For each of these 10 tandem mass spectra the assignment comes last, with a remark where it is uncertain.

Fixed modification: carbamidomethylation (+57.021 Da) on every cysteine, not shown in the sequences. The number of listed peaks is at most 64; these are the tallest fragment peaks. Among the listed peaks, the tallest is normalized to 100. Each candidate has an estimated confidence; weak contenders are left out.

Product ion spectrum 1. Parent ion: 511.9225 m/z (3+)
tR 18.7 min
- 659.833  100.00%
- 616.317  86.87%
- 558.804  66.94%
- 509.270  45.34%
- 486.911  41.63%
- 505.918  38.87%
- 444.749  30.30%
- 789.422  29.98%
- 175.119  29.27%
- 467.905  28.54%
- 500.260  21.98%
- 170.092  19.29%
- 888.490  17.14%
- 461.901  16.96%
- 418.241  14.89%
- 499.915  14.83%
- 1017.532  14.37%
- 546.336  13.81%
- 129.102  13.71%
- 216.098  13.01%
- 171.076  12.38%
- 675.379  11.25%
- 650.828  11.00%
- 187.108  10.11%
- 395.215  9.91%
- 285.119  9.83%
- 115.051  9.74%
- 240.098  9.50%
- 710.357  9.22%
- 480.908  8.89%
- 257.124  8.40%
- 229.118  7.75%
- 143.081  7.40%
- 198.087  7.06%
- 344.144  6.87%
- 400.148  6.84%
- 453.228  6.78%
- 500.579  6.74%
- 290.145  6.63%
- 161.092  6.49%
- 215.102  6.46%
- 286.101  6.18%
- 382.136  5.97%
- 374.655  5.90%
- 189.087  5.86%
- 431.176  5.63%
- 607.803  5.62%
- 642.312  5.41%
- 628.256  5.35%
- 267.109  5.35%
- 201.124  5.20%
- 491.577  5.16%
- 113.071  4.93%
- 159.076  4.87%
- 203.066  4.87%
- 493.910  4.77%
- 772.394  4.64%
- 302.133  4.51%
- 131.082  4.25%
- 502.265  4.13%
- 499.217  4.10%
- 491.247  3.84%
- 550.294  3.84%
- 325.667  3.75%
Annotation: 115.051 (b2) | 131.082 (GT-CO internal) | 159.076 (GT internal) | 161.092 (TS-CO internal) | 171.076 (TS-H2O internal) | 175.119 (y1) | 187.108 (DV-CO internal) | 189.087 (TS internal) | 198.087 (b3-H2O) | 201.124 (VE-CO internal) | 203.066 (SD internal) | 215.102 (DV internal) | 216.098 (b3) | 229.118 (VE internal) | 285.119 (b4-H2O) | 290.145 (y2) | 302.133 (SDV internal) | 344.144 (DVE internal) | 395.215 (y6(2+)) | 400.148 (b5-H2O) | 418.241 (y3) | 431.176 (SDVE internal) | 444.749 (y7(2+)) | 499.217 (b6-H2O) | 500.260 (y8-H2O(2+)) | 505.918 (parent-H2O(3+)) | 509.270 (y8(2+)) | 546.336 (y4) | 550.294 (y9-NH3(2+)) | 558.804 (y9(2+)) | 607.803 (y10-NH3(2+)) | 616.317 (y10(2+)) | 628.256 (b7-H2O) | 650.828 (y11-H2O(2+)) | 659.833 (y11(2+)) | 675.379 (y5) | 710.357 (y12(2+)) | 772.394 (y6-NH3) | 789.422 (y6) | 888.490 (y7) | 1017.532 (y8)
Proposed sequence: GGTSDVEVNEKKDR, probability 99%

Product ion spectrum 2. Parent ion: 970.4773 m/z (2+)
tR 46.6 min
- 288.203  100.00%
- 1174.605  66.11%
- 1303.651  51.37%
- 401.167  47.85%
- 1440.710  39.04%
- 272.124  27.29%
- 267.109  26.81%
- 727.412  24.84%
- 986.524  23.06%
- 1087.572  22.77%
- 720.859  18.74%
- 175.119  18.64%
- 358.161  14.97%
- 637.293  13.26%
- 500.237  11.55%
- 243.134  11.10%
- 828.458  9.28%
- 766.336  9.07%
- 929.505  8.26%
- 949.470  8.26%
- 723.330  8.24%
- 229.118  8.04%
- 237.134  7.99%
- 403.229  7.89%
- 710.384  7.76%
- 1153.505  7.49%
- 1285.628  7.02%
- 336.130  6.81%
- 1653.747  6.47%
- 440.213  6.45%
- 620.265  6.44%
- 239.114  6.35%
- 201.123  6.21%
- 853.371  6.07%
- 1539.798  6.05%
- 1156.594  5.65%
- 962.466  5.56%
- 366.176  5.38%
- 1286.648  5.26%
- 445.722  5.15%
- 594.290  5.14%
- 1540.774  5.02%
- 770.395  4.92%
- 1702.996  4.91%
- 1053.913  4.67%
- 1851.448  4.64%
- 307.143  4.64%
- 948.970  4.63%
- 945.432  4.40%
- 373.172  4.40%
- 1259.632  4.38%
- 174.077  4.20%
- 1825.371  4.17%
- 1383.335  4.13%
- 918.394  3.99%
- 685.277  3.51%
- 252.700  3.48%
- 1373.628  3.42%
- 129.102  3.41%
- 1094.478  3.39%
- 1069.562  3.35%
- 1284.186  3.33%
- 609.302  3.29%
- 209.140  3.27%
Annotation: 175.119 (y1) | 201.123 (EV-CO internal) | 209.140 (VH-CO internal) | 229.118 (EV internal) | 237.134 (VH internal) | 239.114 (HE-CO internal) | 243.134 (LE internal) | 267.109 (HE internal) | 272.124 (b2) | 288.203 (y2) | 366.176 (EVH internal) | 373.172 (a3) | 401.167 (b3) | 403.229 (y3) | 440.213 (PNID internal) | 500.237 (b4) | 609.302 (a5) | 637.293 (b5) | 710.384 (y6-NH3) | 720.859 (y13(2+)) | 727.412 (y6) | 766.336 (b6) | 770.395 (y14(2+)) | 828.458 (y7) | 853.371 (b7) | 929.505 (y8) | 986.524 (y9) | 1069.562 (y10-H2O) | 1087.572 (y10) | 1094.478 (b10-H2O) | 1156.594 (y11-H2O) | 1174.605 (y11) | 1285.628 (y12-H2O) | 1303.651 (y12) | 1440.710 (y13)
Proposed sequence: (+43.01)-DLEVHESTGTTPNIDIR, probability 99%

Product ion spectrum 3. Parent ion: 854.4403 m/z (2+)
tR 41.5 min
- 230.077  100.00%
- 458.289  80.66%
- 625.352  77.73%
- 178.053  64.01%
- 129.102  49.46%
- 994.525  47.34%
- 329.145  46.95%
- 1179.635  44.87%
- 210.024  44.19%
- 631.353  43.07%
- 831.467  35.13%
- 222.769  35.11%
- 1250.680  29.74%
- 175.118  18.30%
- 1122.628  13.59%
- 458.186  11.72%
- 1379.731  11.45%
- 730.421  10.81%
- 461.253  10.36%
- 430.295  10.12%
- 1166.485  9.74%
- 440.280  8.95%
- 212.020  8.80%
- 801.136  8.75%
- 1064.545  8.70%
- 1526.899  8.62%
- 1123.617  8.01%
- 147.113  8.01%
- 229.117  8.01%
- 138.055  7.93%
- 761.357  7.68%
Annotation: 175.118 (y1) | 229.117 (VE internal) | 230.077 (b2) | 329.145 (b3) | 458.186 (b4) | 461.253 (y4) | 631.353 (y6) | 730.421 (y7) | 831.467 (y8) | 994.525 (y9) | 1122.628 (y10) | 1179.635 (y11) | 1250.680 (y12) | 1379.731 (y13)
Proposed sequence: NN(+0.98)VEAGKYTVGLGQTR, probability 55% / N(+0.98)NVEAGKYTVGLGQTR, probability 45%

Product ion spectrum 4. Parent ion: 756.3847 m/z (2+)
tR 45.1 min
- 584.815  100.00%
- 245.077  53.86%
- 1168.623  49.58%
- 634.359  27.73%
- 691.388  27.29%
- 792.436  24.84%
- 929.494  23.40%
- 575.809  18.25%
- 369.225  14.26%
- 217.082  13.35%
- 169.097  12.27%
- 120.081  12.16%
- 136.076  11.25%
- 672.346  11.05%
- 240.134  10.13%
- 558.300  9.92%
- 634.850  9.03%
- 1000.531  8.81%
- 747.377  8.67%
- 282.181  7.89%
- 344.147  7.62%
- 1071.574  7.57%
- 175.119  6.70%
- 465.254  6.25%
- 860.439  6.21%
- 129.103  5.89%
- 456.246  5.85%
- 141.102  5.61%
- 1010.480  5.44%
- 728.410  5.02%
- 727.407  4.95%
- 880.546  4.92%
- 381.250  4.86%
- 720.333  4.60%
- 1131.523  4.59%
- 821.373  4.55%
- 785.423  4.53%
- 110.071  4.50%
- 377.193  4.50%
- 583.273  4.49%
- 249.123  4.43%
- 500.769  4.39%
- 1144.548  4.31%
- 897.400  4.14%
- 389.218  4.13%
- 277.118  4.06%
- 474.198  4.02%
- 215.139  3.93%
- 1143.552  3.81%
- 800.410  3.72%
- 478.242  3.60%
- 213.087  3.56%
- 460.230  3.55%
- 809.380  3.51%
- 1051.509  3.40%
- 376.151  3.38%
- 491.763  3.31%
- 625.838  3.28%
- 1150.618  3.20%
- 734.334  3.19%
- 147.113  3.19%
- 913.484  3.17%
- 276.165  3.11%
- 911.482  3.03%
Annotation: 110.071 (imm(H)) | 141.102 (PA-CO internal) | 169.097 (PA internal) | 175.119 (y1) | 217.082 (a2) | 240.134 (PAA internal) | 245.077 (b2) | 344.147 (b3) | 369.225 (y3) | 377.193 (PAAH internal) | 456.246 (y9-H2O(2+)) | 465.254 (y9(2+)) | 478.242 (PAAHT internal) | 491.763 (y10-H2O(2+)) | 500.769 (y10(2+)) | 575.809 (y12-H2O(2+)) | 583.273 (b6) | 584.815 (y12(2+)) | 625.838 (y13-NH3(2+)) | 691.388 (y7) | 720.333 (b7) | 747.377 (parent-H2O(2+)) | 792.436 (y8) | 821.373 (b8) | 911.482 (y9-H2O) | 929.494 (y9) | 1000.531 (y10) | 1071.574 (y11) | 1143.552 (b12) | 1144.548 (b12 13C) | 1150.618 (y12-H2O) | 1168.623 (y12)
Proposed sequence: DEVPAAHTGPPAPPR, probability 99%

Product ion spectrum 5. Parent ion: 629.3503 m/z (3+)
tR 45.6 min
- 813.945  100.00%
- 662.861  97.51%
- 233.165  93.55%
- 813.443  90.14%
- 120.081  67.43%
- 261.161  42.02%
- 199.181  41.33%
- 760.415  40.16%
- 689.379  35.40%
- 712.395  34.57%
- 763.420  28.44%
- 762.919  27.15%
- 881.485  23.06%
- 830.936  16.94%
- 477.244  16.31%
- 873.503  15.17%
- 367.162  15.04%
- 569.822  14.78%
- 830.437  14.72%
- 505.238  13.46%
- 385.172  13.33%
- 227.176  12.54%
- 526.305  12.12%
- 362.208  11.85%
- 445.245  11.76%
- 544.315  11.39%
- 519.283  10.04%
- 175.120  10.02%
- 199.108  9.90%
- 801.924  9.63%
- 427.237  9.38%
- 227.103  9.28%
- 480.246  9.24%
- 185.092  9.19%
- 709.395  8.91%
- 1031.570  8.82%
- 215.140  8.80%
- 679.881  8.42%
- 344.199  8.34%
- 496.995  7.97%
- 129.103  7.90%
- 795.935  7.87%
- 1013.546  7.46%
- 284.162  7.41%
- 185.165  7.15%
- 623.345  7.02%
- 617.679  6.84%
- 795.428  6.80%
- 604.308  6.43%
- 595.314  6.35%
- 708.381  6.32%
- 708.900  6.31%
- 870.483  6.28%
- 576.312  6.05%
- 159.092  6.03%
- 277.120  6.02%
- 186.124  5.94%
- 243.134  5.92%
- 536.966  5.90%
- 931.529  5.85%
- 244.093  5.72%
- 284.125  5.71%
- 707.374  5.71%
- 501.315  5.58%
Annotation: 120.081 (imm(F)) | 159.092 (imm(W)) | 175.120 (y1) | 199.108 (PE-CO internal) | 215.140 (LT internal) | 227.103 (PE internal) | 233.165 (a2) | 261.161 (b2) | 284.125 (GPE internal) | 344.199 (b3-H2O) | 362.208 (b3) | 445.245 (b4-H2O) | 480.246 (PGPEV internal) | 501.315 (y4) | 544.315 (b5-H2O) | 569.822 (y10(2+)) | 623.345 (parent-H2O(3+)) | 662.861 (y11(2+)) | 709.395 (y6-H2O) | 712.395 (y12(2+)) | 762.919 (y13(2+)) | 763.420 (y13(2+) 13C) | 813.443 (y14(2+)) | 813.945 (y14(2+) 13C) | 881.485 (y8)
Proposed sequence: FLTTVWTRPGPEVLNR, probability 99%

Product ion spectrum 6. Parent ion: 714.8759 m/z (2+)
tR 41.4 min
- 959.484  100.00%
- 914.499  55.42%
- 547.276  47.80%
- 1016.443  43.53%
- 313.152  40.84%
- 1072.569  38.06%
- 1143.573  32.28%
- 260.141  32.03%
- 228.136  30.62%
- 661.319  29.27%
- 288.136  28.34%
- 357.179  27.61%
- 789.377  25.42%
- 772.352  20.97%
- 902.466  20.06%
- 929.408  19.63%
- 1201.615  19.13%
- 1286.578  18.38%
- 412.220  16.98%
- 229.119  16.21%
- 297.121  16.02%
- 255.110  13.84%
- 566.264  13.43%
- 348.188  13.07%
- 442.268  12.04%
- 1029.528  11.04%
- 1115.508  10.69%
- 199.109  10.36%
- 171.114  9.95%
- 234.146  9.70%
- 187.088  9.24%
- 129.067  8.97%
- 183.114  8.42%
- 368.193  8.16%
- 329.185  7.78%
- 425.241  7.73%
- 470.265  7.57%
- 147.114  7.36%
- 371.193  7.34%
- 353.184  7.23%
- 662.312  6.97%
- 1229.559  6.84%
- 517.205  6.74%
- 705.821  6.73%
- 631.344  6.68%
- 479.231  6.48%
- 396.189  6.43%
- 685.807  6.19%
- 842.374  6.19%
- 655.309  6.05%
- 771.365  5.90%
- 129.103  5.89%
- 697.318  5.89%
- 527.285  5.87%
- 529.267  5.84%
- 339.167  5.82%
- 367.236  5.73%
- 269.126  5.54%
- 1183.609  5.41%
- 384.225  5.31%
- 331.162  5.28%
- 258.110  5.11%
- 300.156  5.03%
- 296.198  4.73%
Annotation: 129.067 (b2) | 129.103 (y1-H2O) | 147.114 (y1) | 171.114 (AV internal) | 228.136 (b3) | 229.119 (VE internal) | 300.156 (AVE internal) | 329.185 (a4) | 339.167 (b4-H2O) | 357.179 (b4) | 442.268 (a5) | 470.265 (b5) | 527.285 (b6) | 529.267 (y5-H2O) | 547.276 (y5) | 661.319 (y6) | 771.365 (y7-H2O) | 772.352 (y7-NH3) | 789.377 (y7) | 902.466 (y8) | 959.484 (y9) | 1072.569 (y10) | 1183.609 (y11-H2O) | 1201.615 (y11)
Proposed sequence: GAVELGIQNPSTDK, probability 99%

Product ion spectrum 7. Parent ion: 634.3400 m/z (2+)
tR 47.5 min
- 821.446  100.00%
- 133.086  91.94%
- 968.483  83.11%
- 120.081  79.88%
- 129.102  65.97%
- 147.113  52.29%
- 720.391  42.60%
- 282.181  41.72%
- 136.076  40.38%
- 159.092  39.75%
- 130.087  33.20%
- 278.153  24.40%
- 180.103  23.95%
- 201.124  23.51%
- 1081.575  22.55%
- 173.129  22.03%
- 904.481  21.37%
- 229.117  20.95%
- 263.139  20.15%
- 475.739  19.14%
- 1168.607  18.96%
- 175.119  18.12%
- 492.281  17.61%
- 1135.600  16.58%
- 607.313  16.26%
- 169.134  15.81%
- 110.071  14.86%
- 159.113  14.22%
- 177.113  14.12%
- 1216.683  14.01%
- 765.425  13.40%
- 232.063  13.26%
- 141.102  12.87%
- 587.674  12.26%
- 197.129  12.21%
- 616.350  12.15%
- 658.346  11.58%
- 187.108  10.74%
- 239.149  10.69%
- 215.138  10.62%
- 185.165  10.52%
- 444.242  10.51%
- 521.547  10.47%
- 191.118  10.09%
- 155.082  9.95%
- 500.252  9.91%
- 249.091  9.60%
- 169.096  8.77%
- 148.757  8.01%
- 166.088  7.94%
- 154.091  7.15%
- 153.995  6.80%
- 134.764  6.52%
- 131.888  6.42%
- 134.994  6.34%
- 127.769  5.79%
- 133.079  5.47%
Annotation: 129.102 (y1-H2O) | 130.087 (y1-NH3) | 147.113 (y1) | 159.113 (a2) | 169.096 (b2-H2O) | 187.108 (b2) | 278.153 (y2) | 282.181 (b3-H2O) | 475.739 (y8-H2O(2+)) | 492.281 (y4) | 607.313 (y5) | 720.391 (y6) | 821.446 (y7) | 904.481 (y8-CH4SO) | 968.483 (y8) | 1081.575 (y9) | 1168.607 (y10)
Proposed sequence: VSLM(+15.99)TLDTIMK, probability 99%

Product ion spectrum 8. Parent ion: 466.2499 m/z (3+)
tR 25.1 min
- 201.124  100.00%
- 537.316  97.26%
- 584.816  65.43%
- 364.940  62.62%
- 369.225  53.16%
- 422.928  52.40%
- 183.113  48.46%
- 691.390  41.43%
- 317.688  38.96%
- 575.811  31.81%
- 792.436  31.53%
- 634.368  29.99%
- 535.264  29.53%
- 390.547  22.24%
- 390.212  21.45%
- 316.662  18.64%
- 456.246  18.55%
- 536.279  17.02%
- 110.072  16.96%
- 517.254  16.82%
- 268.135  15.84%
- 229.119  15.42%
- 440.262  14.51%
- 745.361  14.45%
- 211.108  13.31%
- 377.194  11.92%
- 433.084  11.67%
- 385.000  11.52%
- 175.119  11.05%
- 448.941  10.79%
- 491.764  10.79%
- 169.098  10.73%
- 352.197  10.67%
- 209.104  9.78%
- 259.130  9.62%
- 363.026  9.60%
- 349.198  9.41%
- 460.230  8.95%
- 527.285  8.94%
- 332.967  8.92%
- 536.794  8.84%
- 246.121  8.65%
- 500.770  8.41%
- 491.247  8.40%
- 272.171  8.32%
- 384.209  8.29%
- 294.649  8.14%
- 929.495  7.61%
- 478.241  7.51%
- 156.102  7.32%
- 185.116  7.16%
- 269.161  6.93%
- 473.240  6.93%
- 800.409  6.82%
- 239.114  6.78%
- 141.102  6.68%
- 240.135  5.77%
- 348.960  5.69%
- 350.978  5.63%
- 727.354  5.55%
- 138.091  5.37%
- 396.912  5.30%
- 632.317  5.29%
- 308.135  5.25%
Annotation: 110.072 (imm(H)) | 141.102 (PA-CO internal) | 169.098 (PA internal) | 175.119 (y1) | 185.116 (y3(2+)) | 201.124 (a2) | 209.104 (AH internal) | 211.108 (b2-H2O) | 229.119 (b2) | 239.114 (HT internal) | 240.135 (PAA internal) | 269.161 (y5(2+)) | 272.171 (y2) | 317.688 (y6(2+)) | 352.197 (y3-NH3) | 369.225 (y3) | 377.194 (PAAH internal) | 390.212 (y12(3+)) | 390.547 (y12(3+) 13C) | 440.262 (y4) | 456.246 (y9-H2O(2+)) | 478.241 (PAAHT internal) | 491.764 (y10-H2O(2+)) | 500.770 (y10(2+)) | 527.285 (y11-H2O(2+)) | 535.264 (PAAHTG internal) | 537.316 (y5) | 575.811 (y12-H2O(2+)) | 584.816 (y12(2+)) | 634.368 (y6) | 691.390 (y7) | 745.361 (b8-H2O) | 792.436 (y8) | 929.495 (y9)
Proposed sequence: EVPAAHTGPPAPPR, probability 99%

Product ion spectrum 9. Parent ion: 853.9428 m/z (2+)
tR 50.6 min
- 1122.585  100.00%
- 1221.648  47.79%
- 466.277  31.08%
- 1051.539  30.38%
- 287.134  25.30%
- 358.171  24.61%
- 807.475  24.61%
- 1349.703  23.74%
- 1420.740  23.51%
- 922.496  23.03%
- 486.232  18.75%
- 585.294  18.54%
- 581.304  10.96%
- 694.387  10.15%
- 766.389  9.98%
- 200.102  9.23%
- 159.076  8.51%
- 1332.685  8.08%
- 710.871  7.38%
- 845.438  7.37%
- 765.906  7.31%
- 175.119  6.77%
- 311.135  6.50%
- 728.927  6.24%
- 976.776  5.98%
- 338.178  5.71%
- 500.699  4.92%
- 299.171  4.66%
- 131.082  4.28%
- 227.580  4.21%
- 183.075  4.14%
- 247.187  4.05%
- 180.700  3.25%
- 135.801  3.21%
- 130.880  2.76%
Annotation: 131.082 (a2) | 159.076 (b2) | 175.119 (y1) | 200.102 (AQ internal) | 287.134 (b3) | 299.171 (AQV internal) | 338.178 (y2) | 358.171 (b4) | 466.277 (y3) | 486.232 (b5) | 581.304 (y4) | 585.294 (b6) | 694.387 (y5) | 710.871 (y12(2+)) | 765.906 (y13-H2O(2+)) | 766.389 (y13-NH3(2+)) | 807.475 (y6) | 922.496 (y7) | 1051.539 (y8) | 1122.585 (y9) | 1221.648 (y10) | 1332.685 (y11-NH3) | 1349.703 (y11) | 1420.740 (y12)
Proposed sequence: SAQAQVAEDILDKYR, probability 99%

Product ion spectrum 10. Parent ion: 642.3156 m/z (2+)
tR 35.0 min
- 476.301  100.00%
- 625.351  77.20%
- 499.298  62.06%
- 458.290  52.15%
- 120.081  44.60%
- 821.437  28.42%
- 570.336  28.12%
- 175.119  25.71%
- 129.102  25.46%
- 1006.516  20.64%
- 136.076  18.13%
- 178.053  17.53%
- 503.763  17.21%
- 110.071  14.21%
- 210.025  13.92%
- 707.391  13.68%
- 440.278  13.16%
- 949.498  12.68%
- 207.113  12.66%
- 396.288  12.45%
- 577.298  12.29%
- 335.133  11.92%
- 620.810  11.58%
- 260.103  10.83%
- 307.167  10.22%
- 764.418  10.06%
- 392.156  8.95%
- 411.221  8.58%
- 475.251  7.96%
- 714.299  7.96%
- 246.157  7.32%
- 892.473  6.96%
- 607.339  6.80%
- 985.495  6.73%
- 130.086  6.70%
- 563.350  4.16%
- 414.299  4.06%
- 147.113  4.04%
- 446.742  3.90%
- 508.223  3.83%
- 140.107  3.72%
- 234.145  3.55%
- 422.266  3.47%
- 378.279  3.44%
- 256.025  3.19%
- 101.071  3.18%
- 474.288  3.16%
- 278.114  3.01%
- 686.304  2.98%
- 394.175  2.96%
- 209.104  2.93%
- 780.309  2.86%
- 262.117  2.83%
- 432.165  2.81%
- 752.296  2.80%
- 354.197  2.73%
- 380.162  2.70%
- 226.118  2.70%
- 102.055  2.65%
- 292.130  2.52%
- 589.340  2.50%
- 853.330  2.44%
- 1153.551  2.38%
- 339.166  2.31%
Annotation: 110.071 (imm(H)) | 120.081 (imm(F)) | 175.119 (y1) | 209.104 (HA internal) | 226.118 (APG internal) | 246.157 (y2) | 260.103 (b2-H2O) | 262.117 (FGG internal) | 278.114 (b2) | 335.133 (b3) | 354.197 (y7(2+)) | 392.156 (b4) | 411.221 (y9(2+)) | 446.742 (y10(2+)) | 475.251 (y11(2+)) | 499.298 (y5) | 503.763 (y12(2+)) | 570.336 (y6) | 577.298 (y13(2+)) | 686.304 (a8) | 707.391 (y7) | 714.299 (b8) | 764.418 (y8) | 821.437 (y9) | 892.473 (y10) | 949.498 (y11) | 1006.516 (y12)
Proposed sequence: (+43.01)-SFGGAGGHAPGVAR, probability 99%

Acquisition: Taxon: Homo sapiens. MS2 fragmentation method: HCD.